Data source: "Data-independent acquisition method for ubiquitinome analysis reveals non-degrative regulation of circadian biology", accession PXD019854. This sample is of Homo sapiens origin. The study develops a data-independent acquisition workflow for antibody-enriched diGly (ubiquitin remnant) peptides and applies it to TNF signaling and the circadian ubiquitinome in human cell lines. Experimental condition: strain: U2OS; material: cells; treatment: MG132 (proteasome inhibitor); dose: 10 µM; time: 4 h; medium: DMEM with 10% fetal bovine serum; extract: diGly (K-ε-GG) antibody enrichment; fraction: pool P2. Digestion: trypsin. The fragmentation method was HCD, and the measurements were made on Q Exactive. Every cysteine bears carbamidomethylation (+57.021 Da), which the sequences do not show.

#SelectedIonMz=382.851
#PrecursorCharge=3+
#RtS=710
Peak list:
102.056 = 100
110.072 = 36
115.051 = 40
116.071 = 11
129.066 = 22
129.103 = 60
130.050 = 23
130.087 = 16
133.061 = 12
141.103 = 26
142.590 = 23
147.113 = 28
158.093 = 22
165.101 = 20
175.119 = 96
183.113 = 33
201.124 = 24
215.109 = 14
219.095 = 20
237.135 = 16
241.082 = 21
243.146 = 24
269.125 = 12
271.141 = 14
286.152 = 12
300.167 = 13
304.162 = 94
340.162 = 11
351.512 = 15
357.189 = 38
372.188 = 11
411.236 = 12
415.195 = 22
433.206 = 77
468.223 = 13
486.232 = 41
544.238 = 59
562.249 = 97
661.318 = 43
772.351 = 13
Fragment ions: 175.12: y1 +R; 304.16: y2 +E; 433.21: y3 +E; 562.25: y4 +E; 661.32: y5 +V; 357.19: b2 +NK[+114.0429]; 486.23: b3 +E; 158.09: y1-17; 286.15: y2-18; 415.20: y3-18; 544.24: y4-18; 772.35: y6-18; 340.16: b2-17; 468.22: b3-18; 372.19: K[+114.0429]E internal; 102.06: imm E
Candidate: NK[+114.0429]EVEEER (0.99)
PTMs: a diglycine remnant of ubiquitin on K2
Matched intensity: 58%
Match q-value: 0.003
Protein match: Oncostatin-M-specific receptor subunit beta (OSMR, Q99650)
Neutral mass: 1145.531 Da
Specificity: one end was not made by the enzyme